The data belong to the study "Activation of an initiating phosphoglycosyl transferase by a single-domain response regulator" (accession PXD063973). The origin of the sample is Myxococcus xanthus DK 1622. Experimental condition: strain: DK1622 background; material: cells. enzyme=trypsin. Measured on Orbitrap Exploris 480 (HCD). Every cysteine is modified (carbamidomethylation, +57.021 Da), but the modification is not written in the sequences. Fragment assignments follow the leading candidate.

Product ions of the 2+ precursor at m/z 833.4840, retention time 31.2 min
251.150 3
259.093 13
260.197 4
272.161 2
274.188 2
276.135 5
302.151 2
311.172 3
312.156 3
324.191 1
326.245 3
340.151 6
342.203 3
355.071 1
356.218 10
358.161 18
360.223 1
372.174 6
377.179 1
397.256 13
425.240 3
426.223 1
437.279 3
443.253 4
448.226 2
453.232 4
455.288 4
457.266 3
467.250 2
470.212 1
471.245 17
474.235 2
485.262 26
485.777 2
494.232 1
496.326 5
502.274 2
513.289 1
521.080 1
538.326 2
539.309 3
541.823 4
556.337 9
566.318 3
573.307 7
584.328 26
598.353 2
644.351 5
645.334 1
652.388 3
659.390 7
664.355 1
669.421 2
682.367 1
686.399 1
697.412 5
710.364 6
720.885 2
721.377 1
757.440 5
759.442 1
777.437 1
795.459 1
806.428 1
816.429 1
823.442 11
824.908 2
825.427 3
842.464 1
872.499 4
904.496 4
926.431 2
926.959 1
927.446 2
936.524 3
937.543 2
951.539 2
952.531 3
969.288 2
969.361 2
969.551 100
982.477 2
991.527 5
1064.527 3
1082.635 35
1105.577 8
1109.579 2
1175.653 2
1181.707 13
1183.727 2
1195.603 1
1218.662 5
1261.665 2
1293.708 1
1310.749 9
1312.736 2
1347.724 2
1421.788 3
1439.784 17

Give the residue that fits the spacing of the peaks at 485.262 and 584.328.
Between the peaks lies a gap of 99.066, matching valine (V), for which the residue mass is 99.068.

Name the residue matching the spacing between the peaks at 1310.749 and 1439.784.
The separation is 129.035, consistent with glutamate (E) at residue mass 129.043.

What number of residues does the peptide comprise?
The peptide has 14 residues.

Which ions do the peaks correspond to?
- y2, 260.197
- y3, 397.256
- y4, 496.326
- y5, 659.390
- y7, 872.499
- y8, 969.551
- y9, 1082.635
- y9^2+, 541.823
- y10, 1181.707
- y11, 1310.749
- y12, 1439.784
- b3, 356.218
- b4, 485.262
- b5, 584.328
- b6, 697.412
- y8-NH3, 952.531
- y12-H2O, 1421.788
- b4-H2O, 467.250
- b5-H2O, 566.318
- a4, 457.266
- a5, 556.337
- a6, 669.421
- int. HL, 251.150
- int. EE, 259.093
- int. PNV, 311.172
- int. EVL-H2O, 324.191
- int. EEV-H2O, 340.151
- int. EVL, 342.203
- int. EEV, 358.161
- int. IEE, 372.174
- int. IEEV, 471.245
- int. PNVY, 474.235
- int. PNVYVH, 710.364

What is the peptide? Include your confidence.
LIEEVLPNVYVHLK 99%
Probably mixed in: ATFQLNSFLAAQQAR/2 at m/z 833.44, with y4 502.274, y5 573.307, y6 644.351, y8 904.496, y9 991.527, y10 1105.577, y11 1218.662